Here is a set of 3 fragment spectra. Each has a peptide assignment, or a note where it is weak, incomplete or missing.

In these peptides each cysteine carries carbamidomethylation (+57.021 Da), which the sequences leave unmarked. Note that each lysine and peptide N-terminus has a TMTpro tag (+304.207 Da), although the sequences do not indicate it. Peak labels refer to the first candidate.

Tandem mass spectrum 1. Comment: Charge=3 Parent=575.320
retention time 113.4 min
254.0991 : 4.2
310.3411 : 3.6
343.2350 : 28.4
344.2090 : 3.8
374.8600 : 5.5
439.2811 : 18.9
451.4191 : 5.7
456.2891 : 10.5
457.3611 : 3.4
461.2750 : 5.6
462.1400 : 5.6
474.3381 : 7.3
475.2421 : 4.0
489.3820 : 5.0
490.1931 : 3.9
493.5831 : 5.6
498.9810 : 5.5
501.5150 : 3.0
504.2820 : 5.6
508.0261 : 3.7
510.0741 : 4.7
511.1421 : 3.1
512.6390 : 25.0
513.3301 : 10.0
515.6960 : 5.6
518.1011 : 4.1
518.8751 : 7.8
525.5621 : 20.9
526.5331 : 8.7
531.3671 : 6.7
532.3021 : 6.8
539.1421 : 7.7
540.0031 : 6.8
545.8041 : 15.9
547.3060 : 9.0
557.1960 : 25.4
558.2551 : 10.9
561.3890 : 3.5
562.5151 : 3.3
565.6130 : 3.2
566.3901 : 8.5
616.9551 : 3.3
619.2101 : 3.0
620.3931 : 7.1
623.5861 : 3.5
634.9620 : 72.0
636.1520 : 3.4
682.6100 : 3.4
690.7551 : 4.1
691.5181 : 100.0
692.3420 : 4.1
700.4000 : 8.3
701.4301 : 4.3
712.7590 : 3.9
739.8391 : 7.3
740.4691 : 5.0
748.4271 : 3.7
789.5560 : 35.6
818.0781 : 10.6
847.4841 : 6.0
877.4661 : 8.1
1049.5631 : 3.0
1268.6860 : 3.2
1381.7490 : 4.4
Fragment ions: 456.2891 = y5+ | 700.4000 = y7+ | 847.4841 = y8+ | 620.3931 = b3+ | 748.4271 = b4+ | 877.4661 = b5+ | 1268.6860 = b8+ | 1381.7490 = b9+
Possible peptides:
1. LAMQEFMILPVGA: more likely than not

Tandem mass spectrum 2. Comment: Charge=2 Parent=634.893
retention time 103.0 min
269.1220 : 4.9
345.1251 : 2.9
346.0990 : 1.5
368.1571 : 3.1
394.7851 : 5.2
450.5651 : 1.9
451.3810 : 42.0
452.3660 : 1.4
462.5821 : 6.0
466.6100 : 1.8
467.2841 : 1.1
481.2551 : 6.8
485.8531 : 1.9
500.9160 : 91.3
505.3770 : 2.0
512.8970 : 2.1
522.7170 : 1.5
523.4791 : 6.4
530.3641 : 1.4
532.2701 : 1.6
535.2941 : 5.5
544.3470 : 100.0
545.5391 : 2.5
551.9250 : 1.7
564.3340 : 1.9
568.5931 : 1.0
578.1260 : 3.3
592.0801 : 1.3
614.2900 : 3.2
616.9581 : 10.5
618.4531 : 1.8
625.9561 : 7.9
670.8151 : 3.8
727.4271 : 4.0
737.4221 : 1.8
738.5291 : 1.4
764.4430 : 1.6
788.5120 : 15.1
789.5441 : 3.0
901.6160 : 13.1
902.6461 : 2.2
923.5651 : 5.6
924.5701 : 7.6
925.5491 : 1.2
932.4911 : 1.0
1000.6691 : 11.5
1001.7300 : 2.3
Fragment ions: 269.1220 = y2+ | 481.2551 = y4+ | 764.4430 = y7+ | 788.5120 = b5+ | 901.6160 = b6+ | 1000.6691 = b7+
Possible peptides:
1. TVLGILVSY: more likely than not

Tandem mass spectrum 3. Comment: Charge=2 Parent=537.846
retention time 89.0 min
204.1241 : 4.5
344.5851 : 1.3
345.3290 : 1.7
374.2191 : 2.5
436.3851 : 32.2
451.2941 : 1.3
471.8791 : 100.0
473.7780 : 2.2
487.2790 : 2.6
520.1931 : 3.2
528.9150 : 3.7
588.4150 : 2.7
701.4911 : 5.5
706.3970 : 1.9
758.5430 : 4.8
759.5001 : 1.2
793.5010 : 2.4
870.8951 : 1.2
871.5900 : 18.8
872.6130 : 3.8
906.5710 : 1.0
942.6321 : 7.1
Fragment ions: 487.2790 = y5+ | 588.4150 = b3+ | 701.4911 = b4+ | 871.5900 = b6+ | 942.6321 = b7+
Possible peptides:
1. LGLLGLAN: almost certain
Molecular formula: C43[13C]7H88N10[15N]2O13; Calculated monoisotopic mass: 1073.6769 Da; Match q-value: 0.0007; Order taken from the database: L1-L3, G5-L6

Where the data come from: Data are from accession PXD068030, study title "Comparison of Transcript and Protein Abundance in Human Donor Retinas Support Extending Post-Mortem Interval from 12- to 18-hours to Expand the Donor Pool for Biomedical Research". Sample origin: Homo sapiens. The sample was digested using trypsin. Note that the data were acquired on Orbitrap Eclipse with CID fragmentation.